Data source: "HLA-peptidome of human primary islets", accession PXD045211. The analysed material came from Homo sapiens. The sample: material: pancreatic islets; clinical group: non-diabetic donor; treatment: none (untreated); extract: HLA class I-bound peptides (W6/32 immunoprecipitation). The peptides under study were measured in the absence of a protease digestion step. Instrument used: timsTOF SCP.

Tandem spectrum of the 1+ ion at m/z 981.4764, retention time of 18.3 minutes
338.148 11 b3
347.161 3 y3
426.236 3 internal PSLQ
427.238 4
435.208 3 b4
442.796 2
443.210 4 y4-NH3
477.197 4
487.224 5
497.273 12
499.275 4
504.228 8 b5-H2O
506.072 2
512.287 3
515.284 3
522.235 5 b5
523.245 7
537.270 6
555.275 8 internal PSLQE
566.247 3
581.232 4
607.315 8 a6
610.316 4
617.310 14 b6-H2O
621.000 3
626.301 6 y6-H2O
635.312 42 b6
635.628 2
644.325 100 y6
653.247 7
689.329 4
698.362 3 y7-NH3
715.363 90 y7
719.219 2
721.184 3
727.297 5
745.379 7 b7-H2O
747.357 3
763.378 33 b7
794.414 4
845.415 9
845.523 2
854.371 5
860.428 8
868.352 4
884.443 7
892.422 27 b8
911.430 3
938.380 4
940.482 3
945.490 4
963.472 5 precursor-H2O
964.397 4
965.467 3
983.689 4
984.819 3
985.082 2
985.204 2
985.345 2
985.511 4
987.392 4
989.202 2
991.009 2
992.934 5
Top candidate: HEAPSLQEA
Estimated probability: 99%
Competing matches: n/a
Mods: none; Chemical formula: C41H64N12O16; Theoretical neutral mass: 980.4563 Da; Explained intensity: 68%; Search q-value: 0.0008; Source protein: Zinc finger CCCH domain-containing protein 3 (ZC3H3, Q8IXZ2); Location: 888-896; Organism: Homo sapiens; Precursor neutral mass: 980.469 Da; Order taken from the database: H1-E2